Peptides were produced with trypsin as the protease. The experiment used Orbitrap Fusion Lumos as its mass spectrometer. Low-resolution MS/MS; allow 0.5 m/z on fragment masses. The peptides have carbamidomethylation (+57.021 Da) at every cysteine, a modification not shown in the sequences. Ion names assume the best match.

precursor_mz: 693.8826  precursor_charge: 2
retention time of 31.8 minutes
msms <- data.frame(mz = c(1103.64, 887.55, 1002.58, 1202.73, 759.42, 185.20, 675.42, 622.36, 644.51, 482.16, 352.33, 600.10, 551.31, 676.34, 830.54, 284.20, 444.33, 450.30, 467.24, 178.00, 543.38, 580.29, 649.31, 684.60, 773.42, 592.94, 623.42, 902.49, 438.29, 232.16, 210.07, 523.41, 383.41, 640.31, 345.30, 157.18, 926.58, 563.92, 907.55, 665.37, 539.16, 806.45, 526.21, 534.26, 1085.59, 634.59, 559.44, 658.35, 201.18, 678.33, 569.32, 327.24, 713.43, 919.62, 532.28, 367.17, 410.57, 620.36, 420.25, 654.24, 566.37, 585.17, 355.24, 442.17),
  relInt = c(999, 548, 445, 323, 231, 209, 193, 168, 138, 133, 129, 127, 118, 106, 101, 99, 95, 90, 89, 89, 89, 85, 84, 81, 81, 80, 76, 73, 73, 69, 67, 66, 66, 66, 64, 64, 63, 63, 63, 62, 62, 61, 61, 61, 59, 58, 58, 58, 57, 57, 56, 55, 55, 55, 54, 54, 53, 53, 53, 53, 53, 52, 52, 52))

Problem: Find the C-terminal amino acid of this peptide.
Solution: Arginine, written R.

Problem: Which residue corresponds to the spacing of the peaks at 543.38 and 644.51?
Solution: Delta = 101.13; match: threonine (T) (residue mass 101.05).

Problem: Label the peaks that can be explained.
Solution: {"232.16": "y2", "345.30": "y3", "444.33": "y4", "543.38": "y5", "644.51": "y6", "759.42": "y7", "830.54": "y8", "887.55": "y9", "1002.58": "y10", "1103.64": "y11", "1202.73": "y12", "185.20": "b2", "284.20": "b3", "327.24": "y3-H2O", "1085.59": "y11-H2O", "592.94": "y12-H2O(2+)"}

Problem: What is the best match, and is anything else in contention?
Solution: ALVTDGADTVVLGR (99%)

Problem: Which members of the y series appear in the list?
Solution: y2, y3, y4, y5, y6, y7, y8, y9, y10, y11 and y12.

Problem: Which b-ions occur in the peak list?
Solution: b2 and b3.